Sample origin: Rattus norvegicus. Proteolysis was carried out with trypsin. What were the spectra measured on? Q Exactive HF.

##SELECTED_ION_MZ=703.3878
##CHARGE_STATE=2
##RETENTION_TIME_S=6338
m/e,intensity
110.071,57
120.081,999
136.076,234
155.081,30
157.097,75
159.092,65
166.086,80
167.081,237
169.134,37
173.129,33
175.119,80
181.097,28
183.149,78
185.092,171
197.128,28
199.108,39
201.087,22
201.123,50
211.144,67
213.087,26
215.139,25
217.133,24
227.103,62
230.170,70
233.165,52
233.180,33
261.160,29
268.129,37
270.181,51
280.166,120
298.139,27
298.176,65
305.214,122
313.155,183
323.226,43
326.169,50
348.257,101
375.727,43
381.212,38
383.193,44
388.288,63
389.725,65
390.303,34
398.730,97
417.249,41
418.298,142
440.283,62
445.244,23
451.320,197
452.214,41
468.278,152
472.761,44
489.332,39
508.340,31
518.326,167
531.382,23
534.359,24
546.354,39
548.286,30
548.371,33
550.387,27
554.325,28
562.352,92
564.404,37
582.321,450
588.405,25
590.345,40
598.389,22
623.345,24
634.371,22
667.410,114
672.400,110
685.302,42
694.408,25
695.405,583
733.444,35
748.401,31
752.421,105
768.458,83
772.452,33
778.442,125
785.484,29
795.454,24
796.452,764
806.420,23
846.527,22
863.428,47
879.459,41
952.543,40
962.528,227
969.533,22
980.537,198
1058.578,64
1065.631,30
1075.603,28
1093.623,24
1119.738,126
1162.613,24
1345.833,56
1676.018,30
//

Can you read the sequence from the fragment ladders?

Neutral precursor mass: 1404.761 Da, from m/z 703.3878 at charge 2+.

b ladder from the N-terminus, baseline proton = 1.007:
b1 468.278: +467.271 = Y with the terminal +304.21
b2 582.321: +114.043 = N
b3 695.405: +113.084 = L/I
b4 796.452: +101.047 = T
b6 980.537: +184.085 = perhaps P + S (order unknown)
b7 1093.623: +113.086 = L/I
Between the last b ion and the whole peptide (MH+ - H2O): 294.13 = a mass that would fit F + F

Partial sequence: [+304.2071]-YNLT[gap 184.085]L[gap 294.13]. Mass does not tell L from I, so L stands for either.

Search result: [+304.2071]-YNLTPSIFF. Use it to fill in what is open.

184.085 = PS (calculated 184.085)
294.13 = FF (calculated 294.137)
Its calculated mass is 1404.761 Da, and the precursor gives 1404.761.

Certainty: 99%
Interpreted peaks:
imm F	120.08
b4	796.45
b3	695.41
b2	582.32
internal-PS-H2O	167.08
imm Y	136.08
b6-H2O	962.53
b6	980.54
y2	313.16
internal-PS	185.09
b1	468.28
b4-H2O	778.44
intact tag	305.21
internal-PSI-H2O	280.17
a3	667.41
a4	768.46
y1	166.09
internal-PS-CO	157.10
internal-PSI	298.18
a1	440.28
internal-IF-CO	233.17
internal-SI	201.12
a6	952.54
internal-TP	199.11
internal-SI-CO	173.13
a7	1065.63
internal-IF	261.16
b7-H2O	1075.60
internal-TP-H2O	181.10
a2	554.33
internal-LT-H2O	197.13
internal-LT	215.14
b7	1093.62
internal-PSIF	445.24